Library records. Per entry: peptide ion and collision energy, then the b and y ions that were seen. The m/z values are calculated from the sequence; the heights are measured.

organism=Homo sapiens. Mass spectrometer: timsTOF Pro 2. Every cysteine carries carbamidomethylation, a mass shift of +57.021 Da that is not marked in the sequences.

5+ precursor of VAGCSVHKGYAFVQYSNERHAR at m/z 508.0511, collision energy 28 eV
383.215 163 y3
391.704 144 y6²⁺
435.220 503 y7²⁺
475.197 189 b5
516.752 999 y8²⁺
539.316 170 y4
580.781 72 y9²⁺
630.316 255 y10²⁺
639.308 379 b12²⁺
703.850 255 y11²⁺
820.900 144 y13²⁺
849.411 215 y14²⁺
1155.053 85 y19²⁺

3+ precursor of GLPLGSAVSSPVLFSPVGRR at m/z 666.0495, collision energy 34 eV
336.201 342 y6²⁺
409.735 821 y7²⁺
564.338 766 y10²⁺
607.854 137 y11²⁺
651.370 999 y12²⁺
695.409 315 b8
779.939 329 y15²⁺
808.449 657 y16²⁺
864.991 766 y17²⁺
913.518 766 y18²⁺
1065.594 329 b12

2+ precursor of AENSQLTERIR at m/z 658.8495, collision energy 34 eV
315.130 533 b3
444.304 644 y3
530.221 866 b5
674.394 999 y5
1029.496 955 b9

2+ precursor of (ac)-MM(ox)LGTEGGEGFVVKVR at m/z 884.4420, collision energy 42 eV
274.187 847 y2
321.094 931 b2
402.282 660 y3
434.178 390 b3
491.199 914 b4
501.351 660 y4
592.247 999 b5
721.290 406 b6
747.488 406 y6
804.509 406 y7
990.573 491 y9
1047.595 610 y10
1176.637 711 y11
1277.685 559 y12
1334.706 762 y13
1447.790 610 y14

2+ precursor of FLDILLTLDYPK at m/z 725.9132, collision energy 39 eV
244.166 117 y2
261.160 253 b2
376.187 999 b3
407.229 461 y3
489.271 228 b4
522.256 216 y4
602.355 163 b5
635.340 161 y5
715.439 10 b6
736.388 515 y6
816.487 13 b7
849.472 426 y7
929.571 24 b8
962.556 445 y8
1075.640 84 y9
1190.667 227 y10
1207.661 12 b10
1303.751 59 y11
1304.714 27 b11

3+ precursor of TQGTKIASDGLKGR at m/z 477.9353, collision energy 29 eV
230.114 218 b2
265.674 353 y5²⁺
323.188 706 y6²⁺
360.235 556 y3
366.704 180 y7²⁺
388.183 398 b4
402.222 579 y8²⁺
458.764 330 y9²⁺
473.319 488 y4
480.243 165 b10²⁺
522.812 285 y10²⁺
530.341 796 y5
601.846 548 y12²⁺
629.362 233 b6
645.368 368 y6
732.400 376 y7
787.431 390 b8
803.437 999 y8
902.458 83 b9
916.521 240 y9
1145.664 225 y11

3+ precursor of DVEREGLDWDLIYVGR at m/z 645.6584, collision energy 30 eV
232.140 172 y2
315.148 337 b5²⁺
331.209 218 y3
344.145 159 b3
494.272 999 y4
500.246 66 b4
550.754 370 b9²⁺
607.356 780 y5
608.267 165 b10²⁺
629.289 139 b5
664.810 73 b11²⁺
686.310 165 b6
720.440 681 y6
799.394 271 b7
835.467 73 y7
860.936 410 y14²⁺
914.421 258 b8
1021.547 66 y8
1136.573 66 y9
1215.528 602 b10
1328.612 79 b11
1604.759 146 b13

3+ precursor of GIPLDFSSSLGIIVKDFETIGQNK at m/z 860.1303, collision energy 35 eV
446.236 500 y4
496.277 430 b5
526.256 128 y9²⁺
559.320 279 y5
590.304 349 y10²⁺
639.838 534 y11²⁺
643.345 244 b6
660.367 430 y6
696.380 116 y12²⁺
781.433 558 y14²⁺
789.410 337 y7
881.491 302 y16²⁺
904.441 116 b9
925.007 325 y17²⁺
960.012 290 b18²⁺
968.523 523 y18²⁺
1017.525 116 b10
1042.057 116 y19²⁺
1051.505 116 y9
1099.571 999 y20²⁺
1156.113 256 y21²⁺
1187.631 128 b12
1204.639 523 y22²⁺

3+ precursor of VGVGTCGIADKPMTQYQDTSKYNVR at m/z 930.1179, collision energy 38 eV
274.187 609 y2
414.235 250 b5
551.294 578 y4
574.265 702 b6
694.339 328 b14²⁺
701.341 780 y11²⁺
744.371 312 b8
766.421 328 y6
815.408 187 b9
865.912 453 y14²⁺
867.468 172 y7
903.929 328 b17²⁺
930.435 812 b10
987.473 156 y16²⁺
1022.991 968 y17²⁺
1079.533 562 y18²⁺
1188.060 406 y20²⁺
1238.583 999 y21²⁺
1267.094 156 y22²⁺
1273.617 640 y10
1286.623 172 b13
1401.676 156 y11

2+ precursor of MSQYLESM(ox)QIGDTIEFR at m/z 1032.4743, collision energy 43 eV
322.187 847 y2
347.138 278 b3
451.230 303 y3
510.202 999 b4
564.314 417 y4
623.286 278 b5
665.362 139 y5
752.328 266 b6
837.410 594 y7
950.494 341 y8
986.396 126 b8
1078.553 379 y9
1114.454 443 b9
1225.588 291 y10
1227.538 266 b10
1284.560 455 b11
1312.620 266 y11
1399.587 126 b12
1441.663 126 y12
1554.747 126 y13

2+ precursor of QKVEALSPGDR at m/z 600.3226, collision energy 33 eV
356.229 348 b3
444.220 999 y4
531.252 420 y5
644.336 724 y6
715.373 622 y7
756.425 550 b7
844.416 579 y8
943.484 333 y9
1071.579 348 y10

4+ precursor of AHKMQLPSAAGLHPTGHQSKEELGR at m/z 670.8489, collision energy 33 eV
337.198 396 b3
345.224 465 y3
366.206 939 y6²⁺
468.239 109 b4
473.751 277 y8²⁺
474.267 218 y4
482.755 841 b9²⁺
518.274 732 b10²⁺
546.785 109 b11²⁺
570.791 682 y10²⁺
596.297 346 b5
603.310 999 y5
621.315 336 y11²⁺
669.842 831 y12²⁺
671.856 277 b13²⁺
709.381 109 b6
731.405 237 y6
738.371 583 y13²⁺
806.434 109 b7
818.437 445 y7
823.424 742 y15²⁺
894.461 198 y17²⁺
937.977 495 y18²⁺
946.495 119 y8
964.503 228 b9
986.503 208 y19²⁺
1043.045 228 y20²⁺
1083.554 99 y9
1205.646 267 b12
1338.676 257 y12